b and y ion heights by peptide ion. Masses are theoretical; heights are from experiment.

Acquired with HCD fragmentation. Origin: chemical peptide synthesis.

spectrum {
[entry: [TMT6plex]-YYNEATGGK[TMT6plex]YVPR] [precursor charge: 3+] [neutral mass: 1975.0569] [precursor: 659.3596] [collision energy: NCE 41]
175.119[65%] = y1,
272.172[82%] = y2,
371.240[19%] = y3,
393.234[100%] = b1,
446.284[3%] = y5^2+,
474.795[5%] = y6^2+,
503.306[14%] = y7^2+,
534.303[17%] = y4,
553.830[13%] = y8^2+,
556.297[48%] = b2,
589.348[34%] = y9^2+,
653.869[6%] = y10^2+,
670.340[81%] = b3,
710.891[26%] = y11^2+,
721.888[45%] = b9^2+,
792.423[41%] = y12^2+,
799.382[72%] = b4,
803.419[30%] = b10^2+,
852.953[9%] = b11^2+,
870.419[26%] = b5,
901.480[16%] = b12^2+,
948.583[7%] = y6,
971.467[11%] = b6,
1005.604[21%] = y7,
1028.489[5%] = b7,
1085.510[6%] = b8,
1106.652[18%] = y8,
1177.689[14%] = y9,
1306.732[5%] = y10,
1420.775[8%] = y11
}

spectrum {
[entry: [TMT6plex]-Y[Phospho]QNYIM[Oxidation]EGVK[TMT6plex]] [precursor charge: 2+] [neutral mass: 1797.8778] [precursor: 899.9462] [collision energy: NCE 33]
376.276[100%] = y1,
473.200[42%] = b1,
475.344[13%] = y2,
532.366[70%] = y3,
601.258[23%] = b2,
661.408[31%] = y4,
715.301[35%] = b3,
808.444[13%] = y5,
878.365[42%] = b4,
921.528[9%] = y6,
991.449[47%] = b5,
1084.591[4%] = y7,
1138.484[5%] = b6,
1198.634[3%] = y8,
1267.527[5%] = b7,
1324.548[4%] = b8,
1326.693[3%] = y9,
1423.617[5%] = b9
}

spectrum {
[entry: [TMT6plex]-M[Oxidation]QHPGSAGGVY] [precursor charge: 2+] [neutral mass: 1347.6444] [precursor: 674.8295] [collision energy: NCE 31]
182.081[4%] = y1,
281.150[1%] = y2,
377.206[2%] = b1,
398.702[8%] = b5^2+,
442.218[11%] = b6^2+,
477.737[10%] = b7^2+,
505.264[7%] = b2,
506.248[19%] = b8^2+,
534.758[100%] = b9^2+,
584.293[44%] = b10^2+,
642.323[70%] = b3,
707.336[43%] = y8,
796.397[3%] = b5,
844.395[1%] = y9,
883.429[1%] = b6,
954.466[2%] = b7,
1011.488[1%] = b8,
1068.509[5%] = b9,
1167.578[1%] = b10
}

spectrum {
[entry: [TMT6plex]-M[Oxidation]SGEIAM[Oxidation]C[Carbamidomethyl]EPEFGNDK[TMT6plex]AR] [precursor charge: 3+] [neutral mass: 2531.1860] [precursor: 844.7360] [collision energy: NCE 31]
175.119[14%] = y1,
302.211[57%] = y3^2+,
377.206[7%] = b1,
518.790[29%] = y7^2+,
603.414[7%] = y3,
631.838[100%] = y9^2+,
650.302[14%] = b4,
763.386[29%] = b5,
776.375[7%] = y11^2+,
834.423[21%] = b6,
889.505[7%] = y6,
981.458[7%] = b7,
1034.985[14%] = y16^2+,
1036.574[7%] = y7,
1078.501[7%] = y17^2+,
1262.669[43%] = y9,
1270.531[14%] = b9
}

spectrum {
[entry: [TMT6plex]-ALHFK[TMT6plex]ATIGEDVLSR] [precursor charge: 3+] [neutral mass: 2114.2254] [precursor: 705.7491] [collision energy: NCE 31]
175.119[59%] = y1,
301.207[50%] = b1,
414.291[40%] = b2,
474.303[72%] = y4,
528.342[29%] = b5^2+,
551.350[16%] = b3,
563.860[21%] = b6^2+,
589.330[16%] = y5,
614.384[31%] = b7^2+,
670.926[24%] = b8^2+,
775.394[20%] = y7,
782.948[32%] = y12^2+,
821.472[100%] = b11^2+,
851.478[26%] = y13^2+,
871.006[16%] = b12^2+,
908.020[15%] = y14^2+,
971.064[18%] = b14^2+
}

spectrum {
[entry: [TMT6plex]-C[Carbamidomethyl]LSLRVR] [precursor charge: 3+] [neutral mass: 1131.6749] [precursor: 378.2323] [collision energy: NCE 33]
175.119[50%] = y1,
215.648[2%] = y3^2+,
272.190[6%] = y4^2+,
274.187[24%] = y2,
315.706[5%] = y5^2+,
390.201[100%] = b1,
430.255[32%] = b5^2+,
503.285[33%] = b2,
543.373[3%] = y4,
590.317[27%] = b3,
630.405[4%] = y5,
703.401[5%] = b4,
743.489[3%] = y6
}

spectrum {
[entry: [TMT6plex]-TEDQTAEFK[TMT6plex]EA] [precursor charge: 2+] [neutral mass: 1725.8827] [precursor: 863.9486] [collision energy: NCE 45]
331.218[28%] = b1,
460.260[28%] = b2,
575.287[100%] = b3,
576.355[9%] = y3,
703.346[28%] = b4,
723.424[10%] = y4,
804.394[23%] = b5,
852.466[4%] = y5,
875.431[15%] = b6,
923.504[4%] = y6,
1004.473[15%] = b7,
1024.551[2%] = y7,
1151.542[3%] = b8
}

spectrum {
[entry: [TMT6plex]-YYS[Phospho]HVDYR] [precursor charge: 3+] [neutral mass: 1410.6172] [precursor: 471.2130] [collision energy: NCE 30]
175.119[6%] = y1,
276.642[2%] = y4^2+,
338.182[100%] = y2,
345.172[6%] = y5^2+,
393.234[8%] = b1,
430.681[4%] = b4^2+,
453.209[45%] = y3,
537.728[1%] = b6^2+,
552.278[40%] = y4,
556.297[8%] = b2,
689.337[2%] = y5
}

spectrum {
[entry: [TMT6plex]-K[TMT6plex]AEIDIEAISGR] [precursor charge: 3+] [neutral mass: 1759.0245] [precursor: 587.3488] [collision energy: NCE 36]
175.119[10%] = y1,
232.140[2%] = y2,
294.218[7%] = b1^2+,
319.172[5%] = y3,
329.736[6%] = b2^2+,
394.258[41%] = b3^2+,
432.257[4%] = y4,
450.800[8%] = b4^2+,
503.294[21%] = y5,
508.313[100%] = b5^2+,
564.855[19%] = b6^2+,
629.376[55%] = b7^2+,
632.336[13%] = y6,
664.895[43%] = b8^2+,
721.437[5%] = b9^2+,
745.420[27%] = y7,
764.953[2%] = b10^2+,
787.508[3%] = b3,
793.464[7%] = b11^2+,
860.447[12%] = y8,
973.531[9%] = y9,
1015.619[2%] = b5,
1102.574[4%] = y10,
1173.611[7%] = y11,
1328.783[1%] = b8
}

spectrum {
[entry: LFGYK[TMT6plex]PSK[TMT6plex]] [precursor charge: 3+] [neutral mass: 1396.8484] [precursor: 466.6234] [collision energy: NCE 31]
261.160[12%] = b2,
280.684[13%] = y3^2+,
318.181[6%] = b3,
376.276[15%] = y1,
459.313[26%] = y4^2+,
463.308[9%] = y2,
540.845[8%] = y5^2+,
560.361[71%] = y3,
569.355[100%] = y6^2+,
642.889[23%] = y7^2+,
838.502[3%] = b5
}

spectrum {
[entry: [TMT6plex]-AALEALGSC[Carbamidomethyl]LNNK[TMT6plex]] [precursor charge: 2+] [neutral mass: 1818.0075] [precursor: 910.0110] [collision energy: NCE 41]
301.207[74%] = b1,
372.244[98%] = b2,
376.276[36%] = y1,
485.328[53%] = b3,
490.319[22%] = y2,
604.362[22%] = y3,
614.371[100%] = b4,
685.408[62%] = b5,
717.446[9%] = y4,
798.492[20%] = b6,
855.514[13%] = b7,
877.476[7%] = y5,
942.546[8%] = b8,
964.508[6%] = y6,
1021.530[12%] = y7,
1102.576[3%] = b9,
1134.614[5%] = y8,
1205.651[5%] = y9,
1215.661[1%] = b10,
1329.703[2%] = b11,
1334.694[2%] = y10,
1518.815[1%] = y12
}

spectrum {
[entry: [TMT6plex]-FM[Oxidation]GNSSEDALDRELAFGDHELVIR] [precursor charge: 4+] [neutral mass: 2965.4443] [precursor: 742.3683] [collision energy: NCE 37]
175.119[47%] = y1,
288.203[13%] = y2,
377.239[16%] = b1,
383.732[60%] = y6^2+,
387.271[26%] = y3,
441.246[9%] = y7^2+,
469.756[17%] = y8^2+,
500.355[85%] = y4,
518.951[12%] = y13^3+,
524.274[12%] = b2,
543.291[20%] = y9^2+,
578.809[4%] = y10^2+,
581.295[9%] = b3,
594.988[1%] = y15^3+,
618.667[28%] = y16^3+,
629.398[100%] = y5,
635.351[2%] = y11^2+,
657.009[6%] = y17^3+,
695.338[17%] = b4,
699.872[2%] = y12^2+,
700.024[4%] = y18^3+,
729.034[5%] = y19^3+,
766.457[48%] = y6,
777.923[14%] = y13^2+,
780.025[5%] = b19^3+,
782.370[9%] = b5,
784.864[3%] = b12^2+,
823.039[11%] = b20^3+,
835.436[9%] = y14^2+,
849.386[13%] = b13^2+,
860.734[3%] = b21^3+,
869.402[7%] = b6,
881.484[10%] = y7,
891.979[13%] = y15^2+,
905.928[12%] = b14^2+,
927.497[28%] = y16^2+,
938.505[30%] = y8,
941.446[23%] = b15^2+,
985.010[31%] = y17^2+,
998.445[3%] = b7,
1014.980[4%] = b16^2+,
1043.491[6%] = b17^2+,
1085.574[17%] = y9,
1093.048[16%] = y19^2+,
1101.005[41%] = b18^2+,
1113.472[13%] = b8,
1136.564[9%] = y20^2+,
1156.611[8%] = y10,
1184.509[3%] = b9,
1193.585[3%] = y21^2+,
1222.096[5%] = y22^2+,
1398.738[2%] = y12,
1412.620[3%] = b11
}

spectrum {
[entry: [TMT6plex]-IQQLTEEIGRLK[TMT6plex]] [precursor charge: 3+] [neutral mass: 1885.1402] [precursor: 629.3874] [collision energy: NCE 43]
323.234[3%] = y3^2+,
343.254[92%] = b1,
351.745[9%] = y4^2+,
376.276[100%] = y1,
408.287[70%] = y5^2+,
471.313[77%] = b2,
472.808[40%] = y6^2+,
489.360[74%] = y2,
537.329[8%] = y7^2+,
587.853[9%] = y8^2+,
599.371[75%] = b3,
644.395[7%] = y9^2+,
699.401[13%] = b10^2+,
702.482[11%] = y4,
708.425[11%] = y10^2+,
712.456[30%] = b4,
755.943[6%] = b11^2+,
772.454[20%] = y11^2+,
813.503[15%] = b5,
815.566[10%] = y5,
942.546[17%] = b6,
944.609[8%] = y6,
1071.588[18%] = b7,
1174.699[13%] = y8,
1184.672[2%] = b8,
1241.694[3%] = b9,
1287.783[7%] = y9,
1415.842[3%] = y10
}

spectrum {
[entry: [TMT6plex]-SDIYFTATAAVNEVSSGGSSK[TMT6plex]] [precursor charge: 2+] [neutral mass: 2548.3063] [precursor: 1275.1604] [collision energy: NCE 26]
317.202[11%] = b1,
376.276[49%] = y1,
432.229[90%] = b2,
463.308[22%] = y2,
545.313[65%] = b3,
550.340[11%] = y3,
607.361[12%] = y4,
664.383[39%] = y5,
708.377[71%] = b4,
751.415[38%] = y6,
838.447[100%] = y7,
855.445[74%] = b5,
937.515[47%] = y8,
956.493[49%] = b6,
1027.530[67%] = b7,
1066.558[14%] = y9,
1128.578[48%] = b8,
1180.601[90%] = y10,
1199.615[53%] = b9,
1270.652[49%] = b10,
1279.669[53%] = y11,
1350.706[61%] = y12,
1369.720[44%] = b11,
1421.743[33%] = y13,
1522.791[38%] = y14,
1593.828[15%] = y15,
1612.806[11%] = b13,
1694.876[17%] = y16,
1711.874[14%] = b14,
1841.944[12%] = y17
}